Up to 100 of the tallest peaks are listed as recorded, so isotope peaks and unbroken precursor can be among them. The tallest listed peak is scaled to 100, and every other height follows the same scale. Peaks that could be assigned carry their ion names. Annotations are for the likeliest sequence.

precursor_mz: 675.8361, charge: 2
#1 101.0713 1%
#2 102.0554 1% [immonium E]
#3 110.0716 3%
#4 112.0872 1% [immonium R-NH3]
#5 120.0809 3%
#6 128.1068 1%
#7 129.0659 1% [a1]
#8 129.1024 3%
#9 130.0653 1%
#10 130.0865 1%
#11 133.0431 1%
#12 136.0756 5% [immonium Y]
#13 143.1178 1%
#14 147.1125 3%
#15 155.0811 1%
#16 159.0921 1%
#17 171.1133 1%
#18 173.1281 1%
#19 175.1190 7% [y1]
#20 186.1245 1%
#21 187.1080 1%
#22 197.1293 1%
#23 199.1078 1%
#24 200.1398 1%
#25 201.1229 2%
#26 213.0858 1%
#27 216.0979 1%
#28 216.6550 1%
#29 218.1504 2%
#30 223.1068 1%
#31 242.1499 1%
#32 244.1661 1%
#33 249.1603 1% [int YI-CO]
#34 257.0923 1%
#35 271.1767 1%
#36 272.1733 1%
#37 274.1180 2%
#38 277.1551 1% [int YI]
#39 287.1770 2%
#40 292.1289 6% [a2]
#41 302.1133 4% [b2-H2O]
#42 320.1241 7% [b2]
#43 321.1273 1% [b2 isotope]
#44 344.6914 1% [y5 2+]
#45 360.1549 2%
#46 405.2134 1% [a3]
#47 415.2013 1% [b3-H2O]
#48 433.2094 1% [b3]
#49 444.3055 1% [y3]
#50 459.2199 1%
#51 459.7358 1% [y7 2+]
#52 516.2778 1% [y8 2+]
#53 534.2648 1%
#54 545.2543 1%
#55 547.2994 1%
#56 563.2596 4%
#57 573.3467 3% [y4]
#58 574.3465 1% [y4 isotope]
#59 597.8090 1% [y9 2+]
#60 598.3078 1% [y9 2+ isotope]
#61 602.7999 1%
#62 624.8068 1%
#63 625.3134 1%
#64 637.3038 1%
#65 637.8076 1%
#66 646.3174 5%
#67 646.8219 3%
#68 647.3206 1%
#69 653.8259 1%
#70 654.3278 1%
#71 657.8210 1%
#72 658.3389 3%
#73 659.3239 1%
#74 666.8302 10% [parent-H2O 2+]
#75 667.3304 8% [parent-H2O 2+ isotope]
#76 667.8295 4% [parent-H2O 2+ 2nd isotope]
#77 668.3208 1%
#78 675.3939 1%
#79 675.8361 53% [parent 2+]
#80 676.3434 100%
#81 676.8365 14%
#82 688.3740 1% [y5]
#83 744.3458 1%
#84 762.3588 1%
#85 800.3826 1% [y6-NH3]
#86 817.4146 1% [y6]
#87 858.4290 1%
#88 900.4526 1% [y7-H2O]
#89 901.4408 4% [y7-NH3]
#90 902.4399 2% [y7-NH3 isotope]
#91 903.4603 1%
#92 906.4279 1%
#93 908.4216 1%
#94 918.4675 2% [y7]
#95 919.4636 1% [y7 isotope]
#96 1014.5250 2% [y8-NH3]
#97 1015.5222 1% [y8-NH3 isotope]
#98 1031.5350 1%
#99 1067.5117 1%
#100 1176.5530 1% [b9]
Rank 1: [+42.0106]-NYITEDELRR
Estimated confidence: 0.90
Other possibilities: none
Backbone bonds with an ion: 8 of 9; Source protein: Alpha-actinin-1 (Actn1, Q7TPR4)

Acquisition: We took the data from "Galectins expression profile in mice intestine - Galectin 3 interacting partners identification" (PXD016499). Derived from Mus musculus. Experimental condition: strain: C57BL/6; material: jejunum enterocytes. Proteolytic enzyme: trypsin. The fragments were produced by HCD.